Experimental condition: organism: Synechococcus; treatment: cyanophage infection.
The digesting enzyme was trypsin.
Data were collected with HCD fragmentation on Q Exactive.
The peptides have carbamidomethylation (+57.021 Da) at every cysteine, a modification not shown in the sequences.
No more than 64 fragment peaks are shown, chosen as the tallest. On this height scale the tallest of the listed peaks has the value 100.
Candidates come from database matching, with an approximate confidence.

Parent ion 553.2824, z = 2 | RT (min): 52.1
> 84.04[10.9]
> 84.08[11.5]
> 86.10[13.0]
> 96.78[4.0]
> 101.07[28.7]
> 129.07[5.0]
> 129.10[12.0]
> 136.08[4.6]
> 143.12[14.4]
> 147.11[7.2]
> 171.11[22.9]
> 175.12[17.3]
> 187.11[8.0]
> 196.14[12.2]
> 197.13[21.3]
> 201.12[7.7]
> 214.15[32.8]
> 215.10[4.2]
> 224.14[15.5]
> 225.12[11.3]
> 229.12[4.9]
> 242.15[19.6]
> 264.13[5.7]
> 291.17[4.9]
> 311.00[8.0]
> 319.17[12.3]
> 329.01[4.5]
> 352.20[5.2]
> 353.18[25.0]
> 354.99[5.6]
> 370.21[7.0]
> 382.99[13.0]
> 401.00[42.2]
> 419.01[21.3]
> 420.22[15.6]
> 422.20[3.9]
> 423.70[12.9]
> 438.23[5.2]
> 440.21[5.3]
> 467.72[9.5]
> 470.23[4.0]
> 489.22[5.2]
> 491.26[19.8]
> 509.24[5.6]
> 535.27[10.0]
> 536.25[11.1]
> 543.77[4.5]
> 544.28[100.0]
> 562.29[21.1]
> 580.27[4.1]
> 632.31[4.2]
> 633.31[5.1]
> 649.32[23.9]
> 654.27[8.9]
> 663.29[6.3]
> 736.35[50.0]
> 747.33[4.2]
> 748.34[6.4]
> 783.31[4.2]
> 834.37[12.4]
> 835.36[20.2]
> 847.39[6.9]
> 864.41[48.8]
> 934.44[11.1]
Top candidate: QLQSSAATGSR (prob. 0.99)
Chemical formula: C43H76N16O18; Calculated mass: 1104.5523 Da; Precursor error: -1.9 ppm; Stretches of unproven order: Q1-L2, G9-S10
Labelled peaks: 84.04 immonium Q-NH3 | 86.10 immonium L/I | 101.07 a1 | 175.12 y1 | 214.15 a2 | 224.14 b2-H2O | 225.12 b2-NH3 | 242.15 b2 | 319.17 y3 | 352.20 b3-H2O | 353.18 b3-NH3 | 370.21 b3 | 420.22 y4 | 423.70 y9-H2O^2 | 440.21 b4-NH3 | 491.26 y5 | 544.28 b5 | 562.29 y6 | 649.32 y7 | 736.35 y8 | 847.39 y9-NH3 | 864.41 y9